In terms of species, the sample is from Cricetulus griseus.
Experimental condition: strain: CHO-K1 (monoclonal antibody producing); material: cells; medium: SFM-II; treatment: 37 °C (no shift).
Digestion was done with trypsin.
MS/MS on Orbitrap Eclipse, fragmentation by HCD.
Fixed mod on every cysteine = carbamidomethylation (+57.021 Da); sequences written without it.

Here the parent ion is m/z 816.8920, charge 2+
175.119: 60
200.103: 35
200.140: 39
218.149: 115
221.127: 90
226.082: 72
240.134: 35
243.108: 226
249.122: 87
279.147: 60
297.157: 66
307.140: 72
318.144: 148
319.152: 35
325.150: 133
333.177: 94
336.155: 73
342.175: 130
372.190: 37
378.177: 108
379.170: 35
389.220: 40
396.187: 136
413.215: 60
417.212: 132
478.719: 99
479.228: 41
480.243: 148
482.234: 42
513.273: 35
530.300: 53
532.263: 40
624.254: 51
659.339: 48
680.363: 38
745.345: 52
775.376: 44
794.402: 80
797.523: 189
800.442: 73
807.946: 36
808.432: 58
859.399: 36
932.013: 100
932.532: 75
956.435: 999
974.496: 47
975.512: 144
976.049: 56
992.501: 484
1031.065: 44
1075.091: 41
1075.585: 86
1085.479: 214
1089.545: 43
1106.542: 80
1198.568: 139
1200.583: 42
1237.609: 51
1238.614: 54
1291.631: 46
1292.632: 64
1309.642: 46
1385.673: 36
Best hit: TFSVLEPGGPGGCAQR
Reliability: very strong
Formula: C69H109N21O23S | Calculated monoisotopic mass: 1631.7726 Da | Backbone bonds with an ion: 8 of 15 | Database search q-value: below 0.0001 | Taxon: Cricetulus griseus | Order not shown by the fragments: T1-F2, P10-Q15
Ion assignments:
956.44  y10
1085.48  y11
318.14  b3-H2O
1198.57  y12
417.21  b4-H2O
478.72  y10^2+
221.13  a2
249.12  b2
336.16  b3
175.12  y1
530.30  b5-H2O
745.35  y7
659.34  b6-H2O
859.40  y9